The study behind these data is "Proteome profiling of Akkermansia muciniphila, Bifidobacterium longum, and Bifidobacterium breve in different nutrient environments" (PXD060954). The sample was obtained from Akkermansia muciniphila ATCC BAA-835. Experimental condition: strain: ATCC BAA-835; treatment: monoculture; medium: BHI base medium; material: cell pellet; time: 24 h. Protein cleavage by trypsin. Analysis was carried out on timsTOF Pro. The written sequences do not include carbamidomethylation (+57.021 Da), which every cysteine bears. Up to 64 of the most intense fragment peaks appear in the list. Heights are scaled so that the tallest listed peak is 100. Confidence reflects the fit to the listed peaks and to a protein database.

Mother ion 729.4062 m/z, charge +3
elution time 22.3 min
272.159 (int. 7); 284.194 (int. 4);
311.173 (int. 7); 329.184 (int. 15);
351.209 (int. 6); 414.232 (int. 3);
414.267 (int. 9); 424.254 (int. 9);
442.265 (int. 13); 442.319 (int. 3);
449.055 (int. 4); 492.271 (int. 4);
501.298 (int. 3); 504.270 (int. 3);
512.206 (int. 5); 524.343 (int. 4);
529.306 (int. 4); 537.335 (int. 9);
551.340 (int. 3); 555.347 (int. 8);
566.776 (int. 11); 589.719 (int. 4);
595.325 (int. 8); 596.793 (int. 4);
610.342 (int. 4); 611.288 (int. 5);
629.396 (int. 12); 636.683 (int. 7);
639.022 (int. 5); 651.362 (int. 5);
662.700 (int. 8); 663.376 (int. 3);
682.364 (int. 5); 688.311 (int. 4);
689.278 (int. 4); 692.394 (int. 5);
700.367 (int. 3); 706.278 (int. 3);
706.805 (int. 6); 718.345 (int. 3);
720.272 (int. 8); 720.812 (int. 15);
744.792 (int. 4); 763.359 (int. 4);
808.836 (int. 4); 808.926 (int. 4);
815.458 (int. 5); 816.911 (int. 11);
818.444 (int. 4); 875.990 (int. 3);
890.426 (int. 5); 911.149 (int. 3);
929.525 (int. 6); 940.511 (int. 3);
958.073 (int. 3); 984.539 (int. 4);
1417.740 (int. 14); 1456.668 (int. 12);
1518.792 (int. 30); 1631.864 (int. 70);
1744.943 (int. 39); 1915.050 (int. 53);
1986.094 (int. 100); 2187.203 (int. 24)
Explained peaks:
b3 272.159
GLL internal 284.194
b4-H2O 311.173
b4 329.184
a5 414.267
b5-H2O 424.254
b5 442.265
y4 501.298
b6-H2O 537.335
b6 555.347
y5 629.396
y17 3+ 639.022
y18 3+ 662.700
y12-H2O 2+ 700.367
y7 815.458
y16 2+ 929.525
y18-H2O 2+ 984.539
y12 1417.740
y13 1518.792
y14 1631.864
y15 1744.943
y17 1915.050
y18 1986.094
Top candidate: SIAGLLLTTECVIADKPEKK
Reliability: very high, 99%
Elemental formula: C96H168N24O31S; Monoisotopic mass: 2185.2028 Da; Precursor error: -2.8 ppm; Share of listed intensity explained: 66%; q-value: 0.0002; Protein match: Chaperonin GroEL (groEL, B2UKV8); Residues: 508-527; Observed mass: 2185.197 Da; Cleavage: one end was not made by the enzyme